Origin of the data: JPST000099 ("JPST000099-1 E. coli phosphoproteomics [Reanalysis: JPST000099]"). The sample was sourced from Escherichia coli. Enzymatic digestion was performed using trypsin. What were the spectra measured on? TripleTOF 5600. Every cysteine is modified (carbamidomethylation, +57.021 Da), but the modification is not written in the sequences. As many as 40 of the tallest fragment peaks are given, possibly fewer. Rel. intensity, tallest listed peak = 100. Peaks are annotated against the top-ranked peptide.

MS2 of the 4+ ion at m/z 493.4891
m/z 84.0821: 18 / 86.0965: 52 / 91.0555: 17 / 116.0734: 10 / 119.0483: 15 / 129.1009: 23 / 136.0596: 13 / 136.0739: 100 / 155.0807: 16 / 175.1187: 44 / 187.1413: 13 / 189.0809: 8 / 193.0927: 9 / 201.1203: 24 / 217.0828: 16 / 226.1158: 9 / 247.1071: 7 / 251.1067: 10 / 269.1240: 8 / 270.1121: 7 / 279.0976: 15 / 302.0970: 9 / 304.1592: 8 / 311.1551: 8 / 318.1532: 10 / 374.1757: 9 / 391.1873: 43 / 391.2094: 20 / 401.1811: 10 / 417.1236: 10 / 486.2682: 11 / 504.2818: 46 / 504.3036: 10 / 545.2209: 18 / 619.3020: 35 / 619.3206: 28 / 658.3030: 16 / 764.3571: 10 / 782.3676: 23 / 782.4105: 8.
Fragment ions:
- y1+, 175.1187
- y2+, 304.1592
- y3+, 391.1873
- y4+, 504.2818
- y5+, 619.3020
- y6+, 782.3676
- b6+, 658.3030
- y4-H2O+, 486.2682
- y6-H2O+, 764.3571
- PG internal, 155.0807
- SE internal, 217.0828
- YD internal, 279.0976
- DGE internal, 302.0970
- DGED internal, 417.1236
- immonium K-NH3, 84.0821
- immonium L/I, 86.0965
- immonium Y, 136.0739
Assignment: LKDGEDPGYTLYDLSER, 90%
Modified residues: none | Elemental formula: C86H131N21O32 | Precursor mass error: +0.2 ppm | Bond coverage: 7 of 16 | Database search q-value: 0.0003 | From protein: Glutamate decarboxylase beta (gadB, P69911) | Residues: 382-398 | Measured neutral mass: 1969.927 Da